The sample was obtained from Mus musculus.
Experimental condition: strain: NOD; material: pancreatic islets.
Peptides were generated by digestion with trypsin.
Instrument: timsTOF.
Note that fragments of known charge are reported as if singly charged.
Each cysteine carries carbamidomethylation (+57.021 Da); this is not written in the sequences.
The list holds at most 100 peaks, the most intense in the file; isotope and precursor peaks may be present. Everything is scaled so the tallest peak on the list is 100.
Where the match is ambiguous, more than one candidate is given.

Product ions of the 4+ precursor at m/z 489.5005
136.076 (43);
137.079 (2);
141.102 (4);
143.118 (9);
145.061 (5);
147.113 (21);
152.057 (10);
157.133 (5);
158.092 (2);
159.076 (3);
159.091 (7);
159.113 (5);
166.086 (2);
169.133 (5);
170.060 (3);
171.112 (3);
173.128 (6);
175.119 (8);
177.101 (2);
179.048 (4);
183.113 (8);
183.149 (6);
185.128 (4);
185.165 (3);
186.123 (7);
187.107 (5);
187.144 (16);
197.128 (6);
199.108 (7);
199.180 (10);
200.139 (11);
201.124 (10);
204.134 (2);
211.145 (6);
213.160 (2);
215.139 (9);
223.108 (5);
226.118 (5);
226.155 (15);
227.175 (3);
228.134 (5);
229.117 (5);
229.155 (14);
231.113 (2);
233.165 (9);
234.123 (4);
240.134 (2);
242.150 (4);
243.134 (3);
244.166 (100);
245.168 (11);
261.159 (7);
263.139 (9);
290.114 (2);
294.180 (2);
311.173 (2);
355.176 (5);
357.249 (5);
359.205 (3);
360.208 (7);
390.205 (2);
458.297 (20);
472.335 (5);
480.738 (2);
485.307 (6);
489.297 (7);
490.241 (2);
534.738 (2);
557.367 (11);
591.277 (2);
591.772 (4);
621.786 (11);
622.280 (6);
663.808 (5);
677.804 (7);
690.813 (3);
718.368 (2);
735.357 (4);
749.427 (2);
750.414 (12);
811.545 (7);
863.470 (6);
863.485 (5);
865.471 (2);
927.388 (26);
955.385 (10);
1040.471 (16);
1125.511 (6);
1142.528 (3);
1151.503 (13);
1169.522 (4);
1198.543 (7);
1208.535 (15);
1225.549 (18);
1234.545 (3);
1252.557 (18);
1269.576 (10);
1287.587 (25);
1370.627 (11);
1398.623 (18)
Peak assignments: y1 (147.113) | y2 (244.166) | y3 (357.249) | y4 (458.297) | y5 (557.367) | b2 (145.061) | b10 (955.385) | b12 (1169.522) | b14 (1398.623) | y2-H2O (226.155) | b3-H2O (290.114) | b12-H2O (1151.503) | b13-H2O (1252.557) | a10 (927.388) | a14 (1370.627) | internal-LGG (228.134) | imm. Y (136.076) | imm. Y iso1 (137.079) | y2 iso1 (245.168)
Candidates, best first:
* GSYGDLGGPIITTQVTIPK, carrying a calcium ion in place of two protons (+37.947 Da) at an undetermined site	0.40
Neutral mass: 1953.973 Da